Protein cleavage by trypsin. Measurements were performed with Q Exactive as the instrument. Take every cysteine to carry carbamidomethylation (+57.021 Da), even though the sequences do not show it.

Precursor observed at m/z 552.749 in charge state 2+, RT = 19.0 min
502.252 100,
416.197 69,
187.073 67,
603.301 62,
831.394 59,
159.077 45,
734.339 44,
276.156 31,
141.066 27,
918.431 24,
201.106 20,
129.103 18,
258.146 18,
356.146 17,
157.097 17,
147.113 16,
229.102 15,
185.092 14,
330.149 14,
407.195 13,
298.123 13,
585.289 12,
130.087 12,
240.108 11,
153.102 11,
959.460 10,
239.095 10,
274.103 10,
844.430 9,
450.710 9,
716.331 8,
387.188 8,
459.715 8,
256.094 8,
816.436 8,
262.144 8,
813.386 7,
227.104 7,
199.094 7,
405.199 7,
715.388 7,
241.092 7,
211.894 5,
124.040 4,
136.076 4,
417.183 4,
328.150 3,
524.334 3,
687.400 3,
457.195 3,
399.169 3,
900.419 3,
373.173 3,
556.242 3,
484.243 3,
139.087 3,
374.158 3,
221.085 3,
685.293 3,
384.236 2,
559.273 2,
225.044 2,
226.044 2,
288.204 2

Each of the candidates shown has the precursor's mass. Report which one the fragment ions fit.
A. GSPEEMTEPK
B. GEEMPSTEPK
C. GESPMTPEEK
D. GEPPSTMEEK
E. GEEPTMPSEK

C. Count the b and y ions that match: 2 for A, 4 for B, 12 for C, 6 for D and 5 for E.

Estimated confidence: 99%
Assigned peaks: y1-H2O = 129.103 | y1-NH3 = 130.087 | y1 = 147.113 | int. SP-CO = 157.097 | a2 = 159.077 | int. SP = 185.092 | b2 = 187.073 | int. PM-CO = 201.106 | int. PE = 227.104 | int. PM = 229.102 | b3-H2O = 256.094 | y2-H2O = 258.146 | b3 = 274.103 | y2 = 276.156 | int. TPE = 328.150 | int. PMT = 330.149 | int. PEE = 356.146 | y3-H2O = 387.188 | y3 = 405.199 | y7-H2O^2 = 407.195 | y7^2 = 416.197 | int. SPMT = 417.183 | y8-H2O^2 = 450.710 | int. TPEE = 457.195 | y8^2 = 459.715 | y4-H2O = 484.243 | y4 = 502.252 | int. PMTPE = 556.242 | y5-H2O = 585.289 | y5 = 603.301 | int. PMTPEE = 685.293 | y6-H2O = 716.331 | y6 = 734.339 | y7-H2O = 813.386 | y7 = 831.394 | y8-H2O = 900.419 | y8 = 918.431